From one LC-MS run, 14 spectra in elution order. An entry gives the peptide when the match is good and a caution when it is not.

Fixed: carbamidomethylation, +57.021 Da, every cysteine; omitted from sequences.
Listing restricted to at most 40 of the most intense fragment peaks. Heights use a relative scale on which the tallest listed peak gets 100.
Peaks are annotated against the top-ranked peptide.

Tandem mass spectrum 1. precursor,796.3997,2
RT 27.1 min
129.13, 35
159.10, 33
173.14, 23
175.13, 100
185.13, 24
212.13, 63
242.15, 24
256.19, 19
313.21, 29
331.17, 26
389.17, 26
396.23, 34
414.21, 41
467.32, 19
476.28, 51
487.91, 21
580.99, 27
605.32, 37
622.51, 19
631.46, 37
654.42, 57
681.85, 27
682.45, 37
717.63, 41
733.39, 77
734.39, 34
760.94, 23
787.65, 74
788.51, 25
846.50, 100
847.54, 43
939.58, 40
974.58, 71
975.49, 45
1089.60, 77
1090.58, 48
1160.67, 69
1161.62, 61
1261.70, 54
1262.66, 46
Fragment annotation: 159.10 is b2, 175.13 is y1, 212.13 is b3-H2O, 313.21 is b4-H2O, 331.17 is b4, 389.17 is y3, 414.21 is b5-H2O, 476.28 is y4, 487.91 is y8²⁺, 580.99 is y10²⁺, 605.32 is y5, 622.51 is y11-H2O²⁺, 631.46 is y11²⁺, 681.85 is y12²⁺, 717.63 is y13²⁺, 733.39 is y6, 734.39 is y6 M+1, 760.94 is y14²⁺, 787.65 is parent-H2O²⁺, 846.50 is y7, 847.54 is y7 M+1, 974.58 is y8, 975.49 is y8 M+1, 1089.60 is y9, 1090.58 is y9 M+1, 1160.67 is y10, 1161.62 is y10 M+1, 1261.70 is y11, 1262.66 is y11 M+1
Suggested sequence: ASATTADKLQESVDR (almost certain)
Share of listed intensity explained: 81% | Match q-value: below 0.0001 | Protein: Transcriptional regulator, TetR family protein (MSMEG_0859, A0QQS3) | Protein positions: 316-330

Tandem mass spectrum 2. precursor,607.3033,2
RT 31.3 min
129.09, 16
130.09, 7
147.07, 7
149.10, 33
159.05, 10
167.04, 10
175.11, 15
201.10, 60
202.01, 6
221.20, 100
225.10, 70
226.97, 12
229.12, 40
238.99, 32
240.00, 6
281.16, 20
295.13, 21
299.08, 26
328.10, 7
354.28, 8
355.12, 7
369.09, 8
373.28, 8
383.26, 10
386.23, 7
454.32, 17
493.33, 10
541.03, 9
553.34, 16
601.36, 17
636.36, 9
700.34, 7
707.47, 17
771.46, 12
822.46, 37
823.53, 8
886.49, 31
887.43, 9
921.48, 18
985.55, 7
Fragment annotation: 175.11 is y1, 201.10 is a2, 229.12 is b2, 328.10 is b3, 383.26 is y3, 386.23 is y7²⁺, 454.32 is y4, 493.33 is y9²⁺, 541.03 is y10-H2O²⁺, 553.34 is y5, 700.34 is y6, 771.46 is y7, 886.49 is y8, 887.43 is y8 M+1, 985.55 is y9
Suggested sequence: DLVDAM[Oxidation]VAHAR (almost certain)
Share of listed intensity explained: 33% | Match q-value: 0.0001 | Protein: CysO-cysteine peptidase (MSMEI_4780, I7FR33) | Protein positions: 7-17

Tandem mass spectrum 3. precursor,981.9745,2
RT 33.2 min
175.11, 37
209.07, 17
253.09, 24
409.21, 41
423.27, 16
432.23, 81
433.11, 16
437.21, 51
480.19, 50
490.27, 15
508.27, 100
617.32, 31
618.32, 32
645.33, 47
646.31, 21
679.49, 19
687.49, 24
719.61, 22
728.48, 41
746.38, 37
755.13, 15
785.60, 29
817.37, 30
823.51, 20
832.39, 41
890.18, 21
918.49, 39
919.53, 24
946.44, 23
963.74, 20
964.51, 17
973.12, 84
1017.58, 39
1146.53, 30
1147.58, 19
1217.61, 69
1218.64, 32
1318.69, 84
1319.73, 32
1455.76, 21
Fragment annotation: 175.11 is y1, 409.21 is a4, 432.23 is y3, 433.11 is y3 M+1, 437.21 is b4, 490.27 is b5-H2O, 508.27 is b5, 617.32 is a6, 618.32 is y5, 645.33 is b6, 646.31 is b6 M+1, 719.61 is y13-H2O²⁺, 728.48 is y13²⁺, 746.38 is y6 or b7, 755.13 is y14-H2O²⁺, 817.37 is y7 or b8, 823.51 is y15-H2O²⁺, 832.39 is y15²⁺, 890.18 is y16²⁺, 918.49 is y8, 919.53 is y8 M+1, 946.44 is b9, 973.12 is parent-H2O²⁺, 1017.58 is y9, 1146.53 is y10, 1147.58 is y10 M+1, 1217.61 is y11, 1218.64 is y11 M+1, 1318.69 is y12, 1319.73 is y12 M+1, 1455.76 is y13
Suggested sequence: LADHAHTAEVTAQADAWR (almost certain)
Share of listed intensity explained: 85% | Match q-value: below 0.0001

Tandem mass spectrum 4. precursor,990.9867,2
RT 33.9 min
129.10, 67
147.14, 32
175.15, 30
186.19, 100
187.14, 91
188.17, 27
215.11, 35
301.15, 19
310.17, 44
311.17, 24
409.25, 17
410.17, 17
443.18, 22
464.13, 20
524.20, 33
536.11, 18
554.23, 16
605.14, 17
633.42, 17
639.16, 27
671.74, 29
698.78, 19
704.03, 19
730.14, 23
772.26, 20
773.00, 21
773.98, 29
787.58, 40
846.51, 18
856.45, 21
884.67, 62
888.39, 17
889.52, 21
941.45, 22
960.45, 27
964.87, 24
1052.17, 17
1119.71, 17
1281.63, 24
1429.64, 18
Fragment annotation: 129.10 is y1-H2O, 147.14 is y1, 215.11 is b2, 310.17 is y2, 409.25 is y3, 524.20 is y4, 554.23 is b6-H2O, 846.51 is b8-H2O or y15-H2O²⁺, 888.39 is y7, 941.45 is y8-H2O, 1429.64 is a14
Suggested sequence: TIGKDGEYASAHNLDVYK (highly likely)
Share of listed intensity explained: 28% | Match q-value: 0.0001

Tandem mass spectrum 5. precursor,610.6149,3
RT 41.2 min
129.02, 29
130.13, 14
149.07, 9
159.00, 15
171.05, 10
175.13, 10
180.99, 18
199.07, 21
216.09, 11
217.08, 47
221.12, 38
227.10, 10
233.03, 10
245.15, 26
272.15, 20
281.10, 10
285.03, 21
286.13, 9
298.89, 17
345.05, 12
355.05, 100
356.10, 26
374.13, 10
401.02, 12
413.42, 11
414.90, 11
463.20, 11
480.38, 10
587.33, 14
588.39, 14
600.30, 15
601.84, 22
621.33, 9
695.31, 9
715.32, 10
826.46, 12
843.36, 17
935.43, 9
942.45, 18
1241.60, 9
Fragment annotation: 129.02 is y1-H2O, 159.00 is imm(W), 217.08 is a2, 227.10 is b2-H2O, 245.15 is b2, 374.13 is b3, 413.42 is y7-H2O²⁺, 414.90 is y10³⁺, 463.20 is y4, 600.30 is y5, 621.33 is y10²⁺, 715.32 is y6, 843.36 is y7, 942.45 is y8, 1241.60 is y10
Suggested sequence: DEESQWLVQDHSQTK (almost certain)
Share of listed intensity explained: 35% | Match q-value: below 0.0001

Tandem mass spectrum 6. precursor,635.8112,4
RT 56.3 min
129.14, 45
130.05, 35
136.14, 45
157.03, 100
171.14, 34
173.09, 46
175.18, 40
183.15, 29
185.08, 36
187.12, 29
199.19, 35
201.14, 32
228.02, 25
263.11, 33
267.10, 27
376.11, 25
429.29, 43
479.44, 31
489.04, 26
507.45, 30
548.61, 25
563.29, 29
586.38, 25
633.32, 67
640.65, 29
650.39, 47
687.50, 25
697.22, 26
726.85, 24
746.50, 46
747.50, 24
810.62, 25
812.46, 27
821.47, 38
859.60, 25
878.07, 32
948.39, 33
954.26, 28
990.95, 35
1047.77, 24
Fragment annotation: 157.03 is a2 or y1-H2O, 175.18 is y1, 185.08 is b2, 563.29 is y5, 650.39 is y6, 810.62 is y7, 812.46 is y14-H2O²⁺, 821.47 is y14²⁺, 878.07 is y15²⁺, 990.95 is y17²⁺, 1047.77 is y18²⁺
Suggested sequence: ALDM[Oxidation]LLILHADHEQNCSTSTVR (highly likely)
Share of listed intensity explained: 31% | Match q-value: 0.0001 | Protein: Citrate synthase (gltA, A0R417) | Protein positions: 225-246

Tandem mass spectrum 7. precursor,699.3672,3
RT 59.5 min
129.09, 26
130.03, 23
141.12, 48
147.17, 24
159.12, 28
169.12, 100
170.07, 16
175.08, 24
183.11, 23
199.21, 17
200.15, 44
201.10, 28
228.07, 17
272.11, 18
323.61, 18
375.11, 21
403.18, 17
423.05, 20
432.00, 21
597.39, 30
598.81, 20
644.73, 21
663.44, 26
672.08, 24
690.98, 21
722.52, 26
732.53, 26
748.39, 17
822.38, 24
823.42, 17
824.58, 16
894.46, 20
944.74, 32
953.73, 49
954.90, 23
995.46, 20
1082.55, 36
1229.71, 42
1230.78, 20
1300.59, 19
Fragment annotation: 129.09 is y1-H2O, 147.17 is y1, 175.08 is y3²⁺, 199.21 is b2-NH3, 272.11 is b5²⁺, 403.18 is y4-NH3 or y11³⁺, 432.00 is y12³⁺, 822.38 is y7
Suggested sequence: KSVLDLM[Oxidation]SPEGTFVRAAMK (about even)

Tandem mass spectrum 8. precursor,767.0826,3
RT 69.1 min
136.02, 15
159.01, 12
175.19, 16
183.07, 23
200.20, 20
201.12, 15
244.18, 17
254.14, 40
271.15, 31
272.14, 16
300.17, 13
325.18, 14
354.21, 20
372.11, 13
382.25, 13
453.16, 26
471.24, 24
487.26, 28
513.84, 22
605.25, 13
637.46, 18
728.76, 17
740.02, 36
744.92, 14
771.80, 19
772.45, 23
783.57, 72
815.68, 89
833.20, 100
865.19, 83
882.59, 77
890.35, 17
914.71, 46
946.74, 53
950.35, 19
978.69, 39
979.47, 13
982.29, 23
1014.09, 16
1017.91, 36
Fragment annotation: no ion series assigned
Suggested sequence: no peptide assigned

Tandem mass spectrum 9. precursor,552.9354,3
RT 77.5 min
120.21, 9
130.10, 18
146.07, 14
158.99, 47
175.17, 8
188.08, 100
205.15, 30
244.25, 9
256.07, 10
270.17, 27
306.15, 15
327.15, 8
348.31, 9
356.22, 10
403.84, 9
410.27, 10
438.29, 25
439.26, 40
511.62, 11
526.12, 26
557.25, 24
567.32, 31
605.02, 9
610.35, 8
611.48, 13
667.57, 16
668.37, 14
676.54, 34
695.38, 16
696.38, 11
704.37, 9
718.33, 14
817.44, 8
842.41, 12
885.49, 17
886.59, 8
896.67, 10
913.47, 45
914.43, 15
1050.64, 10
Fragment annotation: 120.21 is imm(F), 158.99 is imm(W), 188.08 is y1-NH3, 205.15 is y1, 270.17 is b2, 306.15 is y2, 348.31 is b6²⁺, 410.27 is a4, 438.29 is b4, 526.12 is b9²⁺, 567.32 is b5, 667.57 is b11-H2O²⁺, 676.54 is b11²⁺, 695.38 is b6, 718.33 is b12-NH3²⁺ or b12-H2O²⁺, 842.41 is b7, 913.47 is b8, 914.43 is b8 M+1, 1050.64 is b9
Suggested sequence: RLPAEQFAHWDTW (almost certain)
Share of listed intensity explained: 65% | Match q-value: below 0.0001 | Protein: Nitroreductase (MSMEI_1596, I7G631) | Protein positions: 201-213

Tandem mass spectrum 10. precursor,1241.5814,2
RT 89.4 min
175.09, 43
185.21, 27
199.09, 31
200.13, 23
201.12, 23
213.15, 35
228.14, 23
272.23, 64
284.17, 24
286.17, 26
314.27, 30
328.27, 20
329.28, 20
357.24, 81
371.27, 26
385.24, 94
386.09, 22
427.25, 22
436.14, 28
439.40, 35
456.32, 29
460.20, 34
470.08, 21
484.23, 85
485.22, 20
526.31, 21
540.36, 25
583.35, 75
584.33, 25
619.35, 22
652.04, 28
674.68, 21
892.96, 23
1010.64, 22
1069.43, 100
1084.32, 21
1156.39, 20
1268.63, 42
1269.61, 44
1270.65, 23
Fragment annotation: 175.09 is y1, 272.23 is b3, 357.24 is a4, 385.24 is b4, 386.09 is b4 M+1, 436.14 is y3, 456.32 is a5, 484.23 is b5, 485.22 is b5 M+1, 583.35 is b6, 584.33 is b6 M+1, 1069.43 is y9
Suggested sequence: VGDIVVVDIGGPYEPGYNSDCTR (highly likely)
Share of listed intensity explained: 48% | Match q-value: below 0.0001 | Protein: Dipeptidase pepE (pepE, I7GCC9) | Protein positions: 223-245

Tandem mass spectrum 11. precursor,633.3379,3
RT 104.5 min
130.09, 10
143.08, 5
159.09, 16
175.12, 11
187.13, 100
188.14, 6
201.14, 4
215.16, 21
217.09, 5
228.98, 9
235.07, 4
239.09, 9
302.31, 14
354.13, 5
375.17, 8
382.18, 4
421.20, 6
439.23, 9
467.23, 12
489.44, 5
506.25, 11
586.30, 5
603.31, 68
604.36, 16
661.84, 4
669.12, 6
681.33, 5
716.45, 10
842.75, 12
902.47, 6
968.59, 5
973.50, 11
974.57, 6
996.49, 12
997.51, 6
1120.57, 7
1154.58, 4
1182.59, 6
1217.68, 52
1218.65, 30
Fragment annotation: 159.09 is imm(W), 175.12 is y1, 187.13 is a2, 215.16 is b2, 302.31 is y5²⁺, 375.17 is y3, 506.25 is y4, 586.30 is y5-NH3, 603.31 is y5, 604.36 is y5 M+1, 681.33 is b6, 716.45 is y6, 842.75 is y14²⁺, 902.47 is y7, 973.50 is y8, 974.57 is y8 M+1, 996.49 is b9, 997.51 is b9 M+1, 1120.57 is y9, 1182.59 is b10, 1217.68 is y10, 1218.65 is y10 M+1
Suggested sequence: TLLDTHPFAWLPMLSR (almost certain)
Share of listed intensity explained: 79% | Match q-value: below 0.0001

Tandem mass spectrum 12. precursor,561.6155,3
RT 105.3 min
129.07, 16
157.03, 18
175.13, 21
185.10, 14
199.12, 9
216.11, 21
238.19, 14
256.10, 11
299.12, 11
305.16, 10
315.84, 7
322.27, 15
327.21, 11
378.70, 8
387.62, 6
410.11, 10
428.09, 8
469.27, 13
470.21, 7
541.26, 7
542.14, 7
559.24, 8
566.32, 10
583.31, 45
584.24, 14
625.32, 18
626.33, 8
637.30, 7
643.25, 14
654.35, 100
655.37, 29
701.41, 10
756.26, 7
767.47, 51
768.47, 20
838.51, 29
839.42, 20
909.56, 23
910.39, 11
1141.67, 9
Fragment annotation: 157.03 is y1-H2O or b3²⁺, 175.13 is y1, 199.12 is b2-NH3, 216.11 is b2, 305.16 is y2-NH3, 322.27 is y2, 378.70 is b8-H2O²⁺, 387.62 is b8²⁺, 469.27 is y3, 566.32 is y4-NH3, 583.31 is y4, 584.24 is y4 M+1, 625.32 is b7-H2O, 637.30 is y5-NH3, 643.25 is b7, 654.35 is y5, 655.37 is y5 M+1, 756.26 is b8-H2O, 767.47 is y6, 768.47 is y6 M+1, 838.51 is y7, 839.42 is y7 M+1, 909.56 is y8, 910.39 is y8 M+1, 1141.67 is y10
Suggested sequence: TNPSAATMAALANFFR (almost certain)
Share of listed intensity explained: 78% | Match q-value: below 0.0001

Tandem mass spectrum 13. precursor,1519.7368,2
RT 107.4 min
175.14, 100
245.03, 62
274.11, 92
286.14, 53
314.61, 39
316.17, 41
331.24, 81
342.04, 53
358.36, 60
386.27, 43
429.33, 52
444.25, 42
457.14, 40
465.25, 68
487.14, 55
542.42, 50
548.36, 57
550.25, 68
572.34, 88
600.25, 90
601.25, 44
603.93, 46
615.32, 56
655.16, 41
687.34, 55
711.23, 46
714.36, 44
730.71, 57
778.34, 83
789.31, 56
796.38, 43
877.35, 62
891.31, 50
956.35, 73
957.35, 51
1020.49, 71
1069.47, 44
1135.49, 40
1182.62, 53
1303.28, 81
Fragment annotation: 331.24 is y3, 444.25 is y4, 465.25 is b4, 550.25 is a5, 572.34 is y6, 687.34 is y7, 778.34 is a8, 789.31 is b8-NH3, 877.35 is b9, 956.35 is b10-H2O, 957.35 is b10-H2O M+1
Suggested sequence: TSM[Oxidation]ELGGNAPFIVFDDADVDAAVDGAILAK (about even)

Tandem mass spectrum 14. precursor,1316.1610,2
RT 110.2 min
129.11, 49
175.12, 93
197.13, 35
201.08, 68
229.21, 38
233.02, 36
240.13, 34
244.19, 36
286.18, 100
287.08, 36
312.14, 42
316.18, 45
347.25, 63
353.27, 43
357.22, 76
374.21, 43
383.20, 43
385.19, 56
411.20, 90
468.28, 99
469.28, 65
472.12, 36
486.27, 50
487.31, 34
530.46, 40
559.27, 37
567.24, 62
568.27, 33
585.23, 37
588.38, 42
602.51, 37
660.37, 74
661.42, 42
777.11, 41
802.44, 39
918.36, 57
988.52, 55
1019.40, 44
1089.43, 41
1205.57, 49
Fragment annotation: 175.12 is y1, 201.08 is a2, 229.21 is b2, 286.18 is b3, 347.25 is y3, 357.22 is a4, 385.19 is b4, 468.28 is b5-H2O, 486.27 is b5, 559.27 is y5, 585.23 is b6, 660.37 is y6, 661.42 is y6 M+1, 918.36 is b9, 988.52 is y10
Suggested sequence: DLGVTVDFAPVVDVTDAAADTVIGDR (highly likely)
Share of listed intensity explained: 46% | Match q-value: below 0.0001 | Protein: beta-N-acetylhexosaminidase (MSMEG_0361, A0QPD6) | Protein positions: 170-195

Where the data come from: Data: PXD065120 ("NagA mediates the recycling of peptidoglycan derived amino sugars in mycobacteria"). Sampled organism(s): Mycolicibacterium smegmatis. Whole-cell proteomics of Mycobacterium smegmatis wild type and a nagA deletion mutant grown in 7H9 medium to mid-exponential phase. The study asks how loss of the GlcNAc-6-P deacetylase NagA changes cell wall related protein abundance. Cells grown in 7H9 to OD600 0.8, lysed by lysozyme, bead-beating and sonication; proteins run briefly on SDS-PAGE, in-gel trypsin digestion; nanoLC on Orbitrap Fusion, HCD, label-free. Sample conditions: material: whole cells; medium: Middlebrook 7H9; time: mid-exponential phase (OD600 0.8); genotype: nagA deletion mutant. Digested with trypsin. Instrument for these spectra: Orbitrap Fusion. Fragment tolerance: 0.5 m/z.